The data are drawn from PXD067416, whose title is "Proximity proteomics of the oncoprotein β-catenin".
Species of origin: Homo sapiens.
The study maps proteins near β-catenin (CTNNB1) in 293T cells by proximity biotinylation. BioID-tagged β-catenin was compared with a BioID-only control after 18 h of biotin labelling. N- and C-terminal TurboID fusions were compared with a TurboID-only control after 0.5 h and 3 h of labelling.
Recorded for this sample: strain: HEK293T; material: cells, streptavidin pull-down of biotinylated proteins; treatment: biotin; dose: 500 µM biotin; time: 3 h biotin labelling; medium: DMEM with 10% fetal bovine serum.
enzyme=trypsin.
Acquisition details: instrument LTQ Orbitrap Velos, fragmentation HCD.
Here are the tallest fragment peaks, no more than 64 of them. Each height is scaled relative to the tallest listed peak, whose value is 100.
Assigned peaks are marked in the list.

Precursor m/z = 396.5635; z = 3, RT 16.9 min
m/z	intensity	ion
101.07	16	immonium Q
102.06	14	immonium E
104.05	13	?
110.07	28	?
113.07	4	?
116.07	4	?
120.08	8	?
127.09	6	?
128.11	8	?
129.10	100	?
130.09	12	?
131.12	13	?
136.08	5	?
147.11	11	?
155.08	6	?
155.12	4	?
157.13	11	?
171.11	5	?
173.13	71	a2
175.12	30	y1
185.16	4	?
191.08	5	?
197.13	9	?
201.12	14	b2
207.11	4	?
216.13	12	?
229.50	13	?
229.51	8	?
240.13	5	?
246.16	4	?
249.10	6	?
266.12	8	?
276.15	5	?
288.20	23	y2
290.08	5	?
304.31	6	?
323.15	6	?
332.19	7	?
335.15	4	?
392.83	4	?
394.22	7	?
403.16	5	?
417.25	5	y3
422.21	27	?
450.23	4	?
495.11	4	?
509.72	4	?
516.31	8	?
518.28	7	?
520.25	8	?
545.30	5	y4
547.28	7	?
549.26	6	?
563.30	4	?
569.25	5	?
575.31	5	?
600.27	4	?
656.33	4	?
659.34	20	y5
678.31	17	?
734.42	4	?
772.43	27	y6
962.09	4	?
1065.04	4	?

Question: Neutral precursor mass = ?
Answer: M = (m/z − 1.00728) × 3 = 1186.669 Da.

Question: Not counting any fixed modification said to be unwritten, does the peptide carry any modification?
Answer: No, none to report.

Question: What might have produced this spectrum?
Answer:
1) TVSKLNQEIR - 0.99